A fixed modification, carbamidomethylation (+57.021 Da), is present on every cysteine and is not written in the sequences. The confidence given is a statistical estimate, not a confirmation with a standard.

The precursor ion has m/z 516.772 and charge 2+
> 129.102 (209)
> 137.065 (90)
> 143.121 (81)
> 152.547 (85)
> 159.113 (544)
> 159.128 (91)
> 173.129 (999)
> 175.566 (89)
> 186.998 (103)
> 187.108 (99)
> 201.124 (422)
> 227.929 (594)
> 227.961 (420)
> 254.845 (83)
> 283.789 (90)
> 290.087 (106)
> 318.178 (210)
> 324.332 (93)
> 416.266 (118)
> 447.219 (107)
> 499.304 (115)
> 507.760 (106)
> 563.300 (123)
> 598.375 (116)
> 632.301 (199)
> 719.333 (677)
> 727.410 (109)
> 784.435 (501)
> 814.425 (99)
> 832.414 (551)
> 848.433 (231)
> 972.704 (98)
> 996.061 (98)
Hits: {"SLLSNAEGNK": "confident, 99%"}
Molecular formula: C42H73N13O17; Monoisotopic mass: 1031.5247 Da; Share of listed intensity explained: 45%; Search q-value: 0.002; Protein: Carbonic anhydrase (Ca1, A0AAX6ST34); Residues the ladder does not order: S1-L2, N5-A6, G8-K10
Explained peaks: y3 (318.178), y4 (447.219), y6 (632.301), y7 (719.333), y8 (832.414), b2 (201.124), y1-18 (129.102), a2 (173.129), prec-18^2 (507.760)

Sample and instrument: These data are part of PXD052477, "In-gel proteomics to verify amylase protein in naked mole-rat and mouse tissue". The study's record names Mus musculus and Heterocephalus glaber. Sample details: extract: in-gel tryptic digest. Proteolysis was carried out with trypsin. MS instrument: Orbitrap Exploris 480 | fragmentation: HCD.